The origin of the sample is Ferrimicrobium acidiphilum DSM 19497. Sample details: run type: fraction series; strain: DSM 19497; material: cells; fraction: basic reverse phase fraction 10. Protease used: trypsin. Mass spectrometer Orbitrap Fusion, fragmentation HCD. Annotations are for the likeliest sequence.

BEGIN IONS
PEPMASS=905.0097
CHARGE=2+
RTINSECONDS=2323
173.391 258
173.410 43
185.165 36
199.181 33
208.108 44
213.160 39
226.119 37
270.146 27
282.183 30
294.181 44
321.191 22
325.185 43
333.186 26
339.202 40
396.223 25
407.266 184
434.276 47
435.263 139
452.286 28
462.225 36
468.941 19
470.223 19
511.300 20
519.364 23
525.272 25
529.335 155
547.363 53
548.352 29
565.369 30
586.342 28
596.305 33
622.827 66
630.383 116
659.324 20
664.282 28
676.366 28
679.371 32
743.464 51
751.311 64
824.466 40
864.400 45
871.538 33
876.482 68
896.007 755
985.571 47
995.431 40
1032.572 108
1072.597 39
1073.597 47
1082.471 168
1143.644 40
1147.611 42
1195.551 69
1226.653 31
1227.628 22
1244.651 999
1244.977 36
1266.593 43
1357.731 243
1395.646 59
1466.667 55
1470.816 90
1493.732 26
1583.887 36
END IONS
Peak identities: 333.186 is y3 +GTR, 462.225 is y4 +E, 676.366 is y6 +TI, 876.482 is y8 +TV, 1032.572 is y10 +GV, 1147.611 is y11 +D, 1244.651 is y12 +P, 622.827 is y12²⁺, 1357.731 is y13 +L, 679.371 is y13²⁺, 1470.816 is y14 +I, 1583.887 is y15 +I, 226.119 is b2 +QP, 339.202 is b3 +I, 452.286 is b4 +I, 565.369 is b5 +L, 659.324 is y6-NH3, 1226.653 is y12-H2O, 1227.628 is y12-NH3, 208.108 is b2-H2O, 321.191 is b3-H2O, 434.276 is b4-H2O, 435.263 is b4-NH3, 547.363 is b5-H2O, 548.352 is b5-NH3, 896.007 is parent-H2O²⁺, 470.223 is internal PDGVT
Match: QPIILPDGVTVTIEGTR [99%]
Mods: none | Theoretical neutral mass: 1808.0044 Da | Mass error: +0.3 ppm | Explained intensity: 59% | Species: Ferrimicrobium acidiphilum | Neutral mass: 1808.005 Da | Residues whose order the peaks leave open: Q1-P2, G8-V9, T10-V11, T12-I13, G15-R17